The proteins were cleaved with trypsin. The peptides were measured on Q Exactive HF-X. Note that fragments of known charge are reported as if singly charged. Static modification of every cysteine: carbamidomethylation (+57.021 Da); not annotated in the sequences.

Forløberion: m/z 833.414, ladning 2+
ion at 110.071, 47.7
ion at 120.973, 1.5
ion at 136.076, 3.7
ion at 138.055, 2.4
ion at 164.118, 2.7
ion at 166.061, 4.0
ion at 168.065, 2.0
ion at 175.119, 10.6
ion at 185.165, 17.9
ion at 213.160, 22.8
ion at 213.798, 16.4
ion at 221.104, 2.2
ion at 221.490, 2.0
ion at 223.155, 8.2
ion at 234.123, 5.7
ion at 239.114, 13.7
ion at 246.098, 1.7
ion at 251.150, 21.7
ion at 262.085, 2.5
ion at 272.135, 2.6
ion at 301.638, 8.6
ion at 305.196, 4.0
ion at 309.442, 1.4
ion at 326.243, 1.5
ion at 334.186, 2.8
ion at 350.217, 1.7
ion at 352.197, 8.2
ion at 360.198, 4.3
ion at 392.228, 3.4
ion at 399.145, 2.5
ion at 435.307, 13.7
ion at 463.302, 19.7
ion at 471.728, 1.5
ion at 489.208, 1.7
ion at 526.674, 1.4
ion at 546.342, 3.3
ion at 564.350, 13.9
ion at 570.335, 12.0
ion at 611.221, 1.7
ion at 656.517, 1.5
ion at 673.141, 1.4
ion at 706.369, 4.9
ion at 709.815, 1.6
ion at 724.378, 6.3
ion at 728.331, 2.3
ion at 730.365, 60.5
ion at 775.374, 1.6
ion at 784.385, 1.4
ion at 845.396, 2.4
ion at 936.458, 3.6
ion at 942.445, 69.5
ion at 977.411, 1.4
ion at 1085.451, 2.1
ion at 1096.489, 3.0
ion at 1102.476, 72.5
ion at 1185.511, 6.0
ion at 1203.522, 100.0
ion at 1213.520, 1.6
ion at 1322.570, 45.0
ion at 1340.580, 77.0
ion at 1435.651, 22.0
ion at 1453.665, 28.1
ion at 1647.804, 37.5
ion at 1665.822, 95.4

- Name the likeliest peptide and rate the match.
  VILHTCPDCPIANR, confident, 99%

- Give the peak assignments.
  175.119 y1
360.198 y3
570.335 y5
730.365 y6
845.396 y7
942.445 y8
471.728 y8²⁺
1102.476 y9
1203.522 y10
1340.580 y11
1453.665 y12
213.160 b2
326.243 b3
463.302 b4
564.350 b5
724.378 b6
936.458 b8
1096.489 b9
272.135 y2-NH3
1085.451 y9-NH3
1185.511 y10-H2O
1322.570 y11-H2O
1435.651 y12-H2O
546.342 b5-H2O
706.369 b6-H2O
185.165 a2
435.307 a4
1665.822 precursor
221.104 internal-HT-H2O
223.155 internal-LH-CO
239.114 internal-HT
251.150 internal-LH
262.085 internal-TC
334.186 internal-LHT-H2O
352.197 internal-LHT
399.145 internal-HTC
110.071 H immonium

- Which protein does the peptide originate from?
  Fetuin-B (hrg.L, A0A1L8G9Z5), residues 144 to 157; it is shared, with other genes numbering 1.